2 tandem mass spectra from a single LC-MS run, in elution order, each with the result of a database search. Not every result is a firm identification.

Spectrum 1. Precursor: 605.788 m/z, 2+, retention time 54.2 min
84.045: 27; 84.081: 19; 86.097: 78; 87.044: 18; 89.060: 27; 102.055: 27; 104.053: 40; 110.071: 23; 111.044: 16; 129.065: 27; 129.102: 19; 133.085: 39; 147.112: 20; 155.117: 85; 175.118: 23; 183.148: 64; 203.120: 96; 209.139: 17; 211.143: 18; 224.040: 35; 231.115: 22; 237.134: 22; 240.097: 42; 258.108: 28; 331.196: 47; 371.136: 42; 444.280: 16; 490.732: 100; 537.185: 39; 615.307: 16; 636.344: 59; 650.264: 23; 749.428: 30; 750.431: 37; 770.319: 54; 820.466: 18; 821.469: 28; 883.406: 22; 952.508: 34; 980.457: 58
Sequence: unknown
Observed mass: 1209.561 Da

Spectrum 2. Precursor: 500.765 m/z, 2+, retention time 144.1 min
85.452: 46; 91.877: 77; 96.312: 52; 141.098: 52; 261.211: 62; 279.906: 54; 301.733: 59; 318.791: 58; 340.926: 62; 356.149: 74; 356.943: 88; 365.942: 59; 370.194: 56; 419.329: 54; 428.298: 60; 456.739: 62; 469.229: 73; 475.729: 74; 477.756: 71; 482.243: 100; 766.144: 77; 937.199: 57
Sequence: unidentified
Observed mass: 999.515 Da

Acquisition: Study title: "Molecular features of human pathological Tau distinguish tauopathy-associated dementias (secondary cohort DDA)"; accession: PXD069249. Biological source: Homo sapiens. Pathological Tau was isolated from post-mortem brain tissue of people with different tauopathies to find disease-specific molecular features. This subset compares progressive supranuclear palsy, corticobasal degeneration and Pick's disease in one brain region (Brodmann area 39). Recorded for this sample: material: brain tissue, Brodmann area 39; extract: sarkosyl-insoluble fraction; clinical group: Pick's disease. The peptides result from digestion with trypsin. The fragmentation method was HCD, and the measurements were made on Q Exactive HF.